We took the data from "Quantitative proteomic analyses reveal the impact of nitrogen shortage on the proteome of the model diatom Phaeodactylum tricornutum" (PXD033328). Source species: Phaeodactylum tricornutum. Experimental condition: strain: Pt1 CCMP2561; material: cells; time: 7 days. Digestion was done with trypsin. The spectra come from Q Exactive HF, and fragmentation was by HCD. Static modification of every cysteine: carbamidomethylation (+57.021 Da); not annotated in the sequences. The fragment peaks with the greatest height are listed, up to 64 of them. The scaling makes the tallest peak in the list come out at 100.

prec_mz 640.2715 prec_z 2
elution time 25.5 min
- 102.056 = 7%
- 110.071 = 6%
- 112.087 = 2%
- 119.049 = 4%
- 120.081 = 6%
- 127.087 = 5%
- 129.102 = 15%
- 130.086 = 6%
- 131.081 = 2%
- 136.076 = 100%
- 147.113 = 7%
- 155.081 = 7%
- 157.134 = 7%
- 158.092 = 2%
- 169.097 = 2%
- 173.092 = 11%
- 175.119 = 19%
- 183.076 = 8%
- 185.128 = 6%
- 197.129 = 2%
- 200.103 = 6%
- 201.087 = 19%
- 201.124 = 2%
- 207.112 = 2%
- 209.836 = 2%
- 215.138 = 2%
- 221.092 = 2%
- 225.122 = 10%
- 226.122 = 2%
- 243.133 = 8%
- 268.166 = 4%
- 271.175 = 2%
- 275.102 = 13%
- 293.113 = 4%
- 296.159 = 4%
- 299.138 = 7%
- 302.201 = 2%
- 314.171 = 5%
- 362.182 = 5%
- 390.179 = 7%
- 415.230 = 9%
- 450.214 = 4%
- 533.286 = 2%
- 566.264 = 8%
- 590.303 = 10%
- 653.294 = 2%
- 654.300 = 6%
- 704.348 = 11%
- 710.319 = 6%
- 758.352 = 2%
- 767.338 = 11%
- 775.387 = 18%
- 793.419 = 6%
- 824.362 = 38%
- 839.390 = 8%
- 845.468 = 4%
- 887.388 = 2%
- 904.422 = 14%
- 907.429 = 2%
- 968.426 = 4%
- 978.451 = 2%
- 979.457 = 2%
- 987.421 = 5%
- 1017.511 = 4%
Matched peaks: 136.076 is Imm-Y; 824.362 is y10+; 175.119 is y1+; 275.102 is b2-H2O+; 767.338 is y9+; 566.264 is y6+; 102.056 is a1+; 710.319 is y8+; 987.421 is y11+; 293.113 is b2+; 653.294 is y7+; 221.092 is internal-YG; 158.092 is y1-NH3+; 112.087 is Imm-R-NH3
Best candidate: [Acetyl]-SYYGGGSGGGGYR
Assignment confidence: very strong
Mods: acetylation on the N-terminus | Molecular formula: C55H74N16O20 | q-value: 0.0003 | Protein: Uncharacterized protein (PTTT1_LOCUS5043, A0A8J9X014) | Measured neutral mass: 1278.528 Da | Stretches of unproven order: S1-Y2, G8-Y12